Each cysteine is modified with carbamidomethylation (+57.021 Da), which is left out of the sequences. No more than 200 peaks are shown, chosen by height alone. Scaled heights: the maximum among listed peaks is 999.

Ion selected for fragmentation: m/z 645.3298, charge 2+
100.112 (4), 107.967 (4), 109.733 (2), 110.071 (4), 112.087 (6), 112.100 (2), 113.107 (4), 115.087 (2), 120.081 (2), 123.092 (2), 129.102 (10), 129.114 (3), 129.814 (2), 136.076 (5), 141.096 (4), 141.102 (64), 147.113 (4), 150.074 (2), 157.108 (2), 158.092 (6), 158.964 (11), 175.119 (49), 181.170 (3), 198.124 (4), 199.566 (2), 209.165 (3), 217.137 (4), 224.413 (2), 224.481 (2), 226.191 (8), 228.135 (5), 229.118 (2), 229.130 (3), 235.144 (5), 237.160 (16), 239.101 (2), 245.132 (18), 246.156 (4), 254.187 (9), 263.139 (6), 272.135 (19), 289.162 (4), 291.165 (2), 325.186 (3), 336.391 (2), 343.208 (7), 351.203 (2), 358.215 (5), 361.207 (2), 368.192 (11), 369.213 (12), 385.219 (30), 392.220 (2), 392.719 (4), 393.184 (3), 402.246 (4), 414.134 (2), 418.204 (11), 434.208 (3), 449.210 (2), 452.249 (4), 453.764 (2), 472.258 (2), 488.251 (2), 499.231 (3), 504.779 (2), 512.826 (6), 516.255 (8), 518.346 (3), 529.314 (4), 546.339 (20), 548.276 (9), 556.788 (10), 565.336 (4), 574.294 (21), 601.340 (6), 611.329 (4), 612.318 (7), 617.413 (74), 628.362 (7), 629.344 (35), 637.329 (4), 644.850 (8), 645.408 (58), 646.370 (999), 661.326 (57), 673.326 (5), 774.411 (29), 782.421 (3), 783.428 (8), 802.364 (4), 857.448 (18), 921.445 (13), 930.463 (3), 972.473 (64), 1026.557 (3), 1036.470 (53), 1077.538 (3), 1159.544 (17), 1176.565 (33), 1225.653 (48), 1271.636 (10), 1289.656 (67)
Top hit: LK[Formyl]DMLSGVNER, probable
Elemental formula: C53H92N16O19S
Theoretical neutral mass: 1288.6445 Da
Share of listed intensity explained: 14%
Observed mass: 1288.645 Da
Order taken from the database: K2-M4, G7-V8, N9-E10
Fragment assignments:
y1	175.119
y3	418.204
y5	574.294
y6	661.326
y7	774.411
y10	1176.565
y1-H2O	157.108
y1-NH3	158.092
y10-NH3	1159.544
prec	1289.656
immonium R-NH3	112.087
immonium R	129.114

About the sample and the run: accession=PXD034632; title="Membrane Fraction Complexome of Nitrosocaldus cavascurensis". The origin of the sample is Candidatus Nitrosocaldus cavascurensis. The study investigates the subunit composition of the archaeal ammonia monooxygenase (AMO) complex using blue-native PAGE complexome profiling of membrane protein complexes. This dataset covers the thermophilic ammonia-oxidizing archaeon Nitrosocaldus cavascurensis, grown as a bioreactor batch culture; selected gel bands from one membrane preparation were analysed by mass spectrometry. The sample: material: cell membrane fraction; medium: freshwater medium with 1 mM ammonium chloride and 1 mM pyruvate; setting: bioreactor batch culture at 68 °C, pH 7.0; extract: n-dodecyl-beta-D-maltoside solubilized membrane proteins, blue-native PAGE gel bands. Digestion protease: trypsin. Instrument: Q Exactive HF. The peak lists were processed by MaxQuant, which moves fragments of known charge to their 1+ m/z.